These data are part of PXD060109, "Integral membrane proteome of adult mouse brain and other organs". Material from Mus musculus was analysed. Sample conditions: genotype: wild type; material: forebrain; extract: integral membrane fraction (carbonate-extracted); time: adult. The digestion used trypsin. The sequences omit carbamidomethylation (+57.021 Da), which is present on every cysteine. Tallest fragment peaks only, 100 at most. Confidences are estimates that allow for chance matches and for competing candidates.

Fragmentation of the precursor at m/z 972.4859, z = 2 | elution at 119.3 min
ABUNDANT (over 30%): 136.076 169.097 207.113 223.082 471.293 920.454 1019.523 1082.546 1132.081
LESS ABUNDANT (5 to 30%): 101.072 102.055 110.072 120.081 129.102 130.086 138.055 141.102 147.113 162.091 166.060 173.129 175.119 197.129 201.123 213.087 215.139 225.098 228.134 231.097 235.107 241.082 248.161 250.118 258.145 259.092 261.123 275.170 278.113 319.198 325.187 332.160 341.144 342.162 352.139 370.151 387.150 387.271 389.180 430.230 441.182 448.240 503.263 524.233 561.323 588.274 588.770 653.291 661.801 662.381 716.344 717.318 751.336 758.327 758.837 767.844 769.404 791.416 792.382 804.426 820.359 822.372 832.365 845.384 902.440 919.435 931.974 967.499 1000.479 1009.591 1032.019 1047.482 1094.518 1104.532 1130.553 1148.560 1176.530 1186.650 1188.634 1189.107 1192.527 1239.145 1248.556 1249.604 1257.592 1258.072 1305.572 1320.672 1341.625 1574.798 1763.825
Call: [Formyl]-HGFPYQPTALAFDPVQK
Certainty: likely, 80%
Other contenders: nothing close
Neutral mass: 1942.957 Da
Fragment matches: 147.113 = y1 | 275.170 = y2 | 471.293 = y4 | 804.426 = y7 | 1186.650 = y11 | 1574.798 = y14 | 166.060 = b1 | 223.082 = b2 | 370.151 = b3 | 758.327 = b6 | 129.102 = y1-H2O | 130.086 = y1-NH3 | 258.145 = y2-NH3 | 352.139 = b3-H2O | 1341.625 = b12-NH3 | 101.072 = imm Q | 110.072 = imm H | 120.081 = imm F | 136.076 = imm Y